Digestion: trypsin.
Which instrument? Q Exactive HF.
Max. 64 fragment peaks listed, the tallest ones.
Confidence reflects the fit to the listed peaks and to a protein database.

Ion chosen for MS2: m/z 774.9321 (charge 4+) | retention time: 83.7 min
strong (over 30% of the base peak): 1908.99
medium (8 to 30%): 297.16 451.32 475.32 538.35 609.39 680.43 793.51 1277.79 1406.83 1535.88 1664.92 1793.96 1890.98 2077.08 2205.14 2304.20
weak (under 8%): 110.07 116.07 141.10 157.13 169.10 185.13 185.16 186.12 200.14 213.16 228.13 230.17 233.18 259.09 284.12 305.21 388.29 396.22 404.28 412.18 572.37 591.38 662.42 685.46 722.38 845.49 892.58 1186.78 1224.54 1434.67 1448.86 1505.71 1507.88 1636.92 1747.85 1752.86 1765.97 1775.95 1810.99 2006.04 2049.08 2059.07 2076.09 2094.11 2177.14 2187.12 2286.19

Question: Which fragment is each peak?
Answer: 451.32: y1+ +K[TMTpro]; 538.35: y2+ +S; 609.39: y3+ +A; 680.43: y4+ +A; 793.51: y5+ +L; 892.58: y6+ +V; 404.28: b1+ +[TMTpro]-V; 475.32: b2+ +A; 572.37: b3+ +P; 685.46: b4+ +L; 845.49: b5+ +C[Carbamidomethyl]; 1277.79: b6+ +K[TMTpro]; 1406.83: b7+ +E; 1535.88: b8+ +E; 1664.92: b9+ +E; 1793.96: b10+ +E; 1908.99: b11+ +D; 2006.04: b12+ +P; 2077.08: b13+ +A; 2205.14: b14+ +Q; 2304.20: b15+ +V; 591.38: y3-H2O+; 662.42: y4-H2O+; 1775.95: b10-H2O+; 1890.98: b11-H2O+; 2059.07: b13-H2O+; 2187.12: b14-H2O+; 2286.19: b15-H2O+; 1507.88: a8+; 1636.92: a9+; 1765.97: a10+; 2049.08: a13+; 2177.14: a14+; 141.10: internal AP-CO; 157.13: internal LA-CO; 169.10: internal AP; 185.13: internal LA; 185.16: internal VL-CO; 200.14: internal QV-CO; 213.16: internal VL; 228.13: internal QV; 259.09: internal EE; 284.12: internal DPA; 297.16: internal PAQ; 396.22: internal PAQV; 412.18: internal DPAQ; 722.38: internal C[Carbamidomethyl]K[TMTpro]E; 305.21: whole tag

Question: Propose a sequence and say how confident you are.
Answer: [TMTpro]-VAPLC[Carbamidomethyl]K[TMTpro]EEEEDPAQVLAASK[TMTpro]
Estimated confidence: 99%

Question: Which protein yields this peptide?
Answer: Ubiquitin carboxyl-terminal hydrolase (Mindy2, A0ABK0M6W4), residues 191 to 210 (shared; other genes: 1).

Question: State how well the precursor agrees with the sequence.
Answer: Taking 774.9321 as the calculated m/z, the error equals 0.0 ppm.

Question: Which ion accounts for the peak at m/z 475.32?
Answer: For m/z 475.32, the assignment is b2+: the first 2 residues (VA), charge 1+.

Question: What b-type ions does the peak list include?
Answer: b1, b2, b3, b4, b5, b6, b7, b8, b9, b10, b11, b12, b13, b14 and b15.